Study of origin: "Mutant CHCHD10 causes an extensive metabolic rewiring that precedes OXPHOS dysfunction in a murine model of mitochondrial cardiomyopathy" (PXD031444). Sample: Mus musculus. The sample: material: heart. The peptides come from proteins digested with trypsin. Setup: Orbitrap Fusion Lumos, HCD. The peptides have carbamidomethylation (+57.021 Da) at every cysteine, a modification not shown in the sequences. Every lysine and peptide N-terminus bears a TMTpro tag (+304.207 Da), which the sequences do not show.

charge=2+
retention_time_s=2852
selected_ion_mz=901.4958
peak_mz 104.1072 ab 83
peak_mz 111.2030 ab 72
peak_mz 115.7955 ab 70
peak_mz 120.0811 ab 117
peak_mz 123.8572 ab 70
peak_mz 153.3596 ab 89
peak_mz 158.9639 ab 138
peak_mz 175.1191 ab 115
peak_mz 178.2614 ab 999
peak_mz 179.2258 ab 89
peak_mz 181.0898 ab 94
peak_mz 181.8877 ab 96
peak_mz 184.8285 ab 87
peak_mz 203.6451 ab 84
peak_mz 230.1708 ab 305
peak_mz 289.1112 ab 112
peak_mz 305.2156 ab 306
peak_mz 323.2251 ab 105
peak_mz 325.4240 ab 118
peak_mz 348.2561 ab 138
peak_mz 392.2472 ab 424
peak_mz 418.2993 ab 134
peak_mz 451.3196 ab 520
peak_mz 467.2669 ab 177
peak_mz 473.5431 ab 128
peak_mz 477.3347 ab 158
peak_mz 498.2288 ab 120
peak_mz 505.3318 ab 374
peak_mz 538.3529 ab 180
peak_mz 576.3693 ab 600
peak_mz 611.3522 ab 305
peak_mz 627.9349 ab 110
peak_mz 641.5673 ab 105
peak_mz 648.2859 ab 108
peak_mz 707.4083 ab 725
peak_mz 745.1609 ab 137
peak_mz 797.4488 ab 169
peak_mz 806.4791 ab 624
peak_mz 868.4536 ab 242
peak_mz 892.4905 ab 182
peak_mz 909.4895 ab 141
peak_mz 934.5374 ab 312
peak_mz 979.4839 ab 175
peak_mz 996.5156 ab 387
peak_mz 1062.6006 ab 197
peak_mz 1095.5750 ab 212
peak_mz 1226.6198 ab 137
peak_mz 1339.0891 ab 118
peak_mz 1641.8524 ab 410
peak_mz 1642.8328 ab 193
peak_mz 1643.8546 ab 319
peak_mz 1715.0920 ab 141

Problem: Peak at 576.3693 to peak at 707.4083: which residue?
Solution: The gap comes to 131.0390. The residue that fits is methionine (M), residue mass 131.0405.

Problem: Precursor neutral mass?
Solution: 1800.977 Da; that is (m/z − 1.00728) times 2.

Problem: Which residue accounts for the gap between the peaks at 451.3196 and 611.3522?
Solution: The observed gap, 160.0326, agrees with the residue mass of cysteine (C) with carbamidomethylation, 160.0306.

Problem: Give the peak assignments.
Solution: 451.32 y(1) +K | 611.35 y(2) +C | 868.45 y(4) +QE | 996.52 y(5) +Q | 1095.58 y(6) +V | 1226.62 y(7) +M | 392.25 b(1) +S | 505.33 b(2) +L | 576.37 b(3) +A | 707.41 b(4) +M | 806.48 b(5) +V | 934.54 b(6) +Q | 1062.60 b(7) +Q | 979.48 y(5)-NH3 | 477.33 a(2) | 892.49 prec-H2O^2 | 305.22 whole tag

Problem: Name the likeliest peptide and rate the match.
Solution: {"SLAMVQQECK": "confident"}